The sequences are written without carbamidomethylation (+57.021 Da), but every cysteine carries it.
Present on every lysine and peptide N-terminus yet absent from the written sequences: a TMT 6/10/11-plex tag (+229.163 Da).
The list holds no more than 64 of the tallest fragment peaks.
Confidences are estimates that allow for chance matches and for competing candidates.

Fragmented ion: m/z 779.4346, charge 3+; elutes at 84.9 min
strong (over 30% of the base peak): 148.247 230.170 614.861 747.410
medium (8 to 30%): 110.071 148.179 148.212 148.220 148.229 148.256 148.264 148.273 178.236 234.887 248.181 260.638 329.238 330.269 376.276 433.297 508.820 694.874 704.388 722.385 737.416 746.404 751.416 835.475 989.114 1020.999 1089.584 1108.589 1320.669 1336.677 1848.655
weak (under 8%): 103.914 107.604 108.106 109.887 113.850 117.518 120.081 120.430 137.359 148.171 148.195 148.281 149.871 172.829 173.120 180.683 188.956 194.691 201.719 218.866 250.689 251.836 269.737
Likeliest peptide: VGAMAKPDCIISSDGK (prob. 99%)
Chemical formula: C92[13C]12H177N22[15N]3O30S2 | Calculated mass: 2335.2848 Da | Intensity explained: 28% | Backbone bonds with an ion: 8 of 15 | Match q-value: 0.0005 | Stretches of unproven order: G2-K6, P7-D8, S12-D14
Fragment matches: 376.28: y(1) +K, 433.30: y(2) +G, 722.39: y(5) +SSD, 835.48: y(6) +I, 1108.59: y(8) +CI, 1320.67: y(10) +PD, 329.24: b(1) +V, 508.82: b(6)^2, 614.86: b(8)^2 +PD, 694.87: b(9)^2 +C, 751.42: b(10)^2 +I, 230.17: whole tag

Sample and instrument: Source organism: Felis catus. Sample conditions: material: kidney medulla. Proteolysis: trypsin. Data acquired on Orbitrap Fusion Lumos.